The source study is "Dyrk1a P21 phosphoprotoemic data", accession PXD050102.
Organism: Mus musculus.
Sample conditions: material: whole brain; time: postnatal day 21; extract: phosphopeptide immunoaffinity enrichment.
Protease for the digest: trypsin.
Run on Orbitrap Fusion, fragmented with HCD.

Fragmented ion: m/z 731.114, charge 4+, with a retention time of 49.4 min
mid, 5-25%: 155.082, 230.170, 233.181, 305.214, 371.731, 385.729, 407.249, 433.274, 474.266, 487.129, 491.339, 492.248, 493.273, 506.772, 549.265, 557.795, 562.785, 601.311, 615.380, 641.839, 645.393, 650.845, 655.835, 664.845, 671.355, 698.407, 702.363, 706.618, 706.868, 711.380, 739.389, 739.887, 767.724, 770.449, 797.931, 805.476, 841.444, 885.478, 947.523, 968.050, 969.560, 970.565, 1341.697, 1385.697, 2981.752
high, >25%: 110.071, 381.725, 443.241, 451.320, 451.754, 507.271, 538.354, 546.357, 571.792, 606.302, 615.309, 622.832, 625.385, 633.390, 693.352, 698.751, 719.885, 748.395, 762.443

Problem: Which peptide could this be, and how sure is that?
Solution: (+304.21)-QLSHDQESVGPPS(+79.97)LDGQHSSK(+304.21)
Confidence: very high

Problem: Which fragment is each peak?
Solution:
- 748.395: y12-H3PO4^2+
- 443.241: b5^2+
- 110.071: immonium H
- 571.792: b7^2+
- 615.309: b8^2+
- 606.302: b8-H2O^2+
- 625.385: y3
- 507.271: b6^2+
- 719.885: y11-H3PO4^2+
- 622.832: y9-H3PO4^2+
- 633.390: b3
- 538.354: y2
- 451.320: y1
- 693.352: b10^2+
- 381.725: y4^2+
- 762.443: y4
- 546.357: b2
- 706.868: parent-H3PO4^4+ iso1
- 885.478: b5
- 385.729: b4^2+
- 474.266: y6^2+
- 706.618: parent-H3PO4^4+
- 433.274: b1
- 655.835: b9-H2O^2+
- 841.444: y14-H3PO4^2+
- 770.449: b4
- 947.523: y6
- 797.931: y13-H3PO4^2+
- 1385.697: b10
- 305.214: whole tag
- 562.785: b7-H2O^2+
- 671.355: y10-H3PO4^2+
- 155.082: int GP
- 664.845: b9^2+
- 615.380: b3-H2O

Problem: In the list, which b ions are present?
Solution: b1, b2, b3, b4, b5, b6, b7, b8, b9 and b10.

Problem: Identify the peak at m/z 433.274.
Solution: m/z 433.274, ion b1, the first residue (Q), charge 1+.

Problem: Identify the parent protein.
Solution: Rho GTPase-activating protein 21 (Arhgap21, Q6DFV3), residues 849 to 869.

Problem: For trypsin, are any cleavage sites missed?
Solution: No site was missed.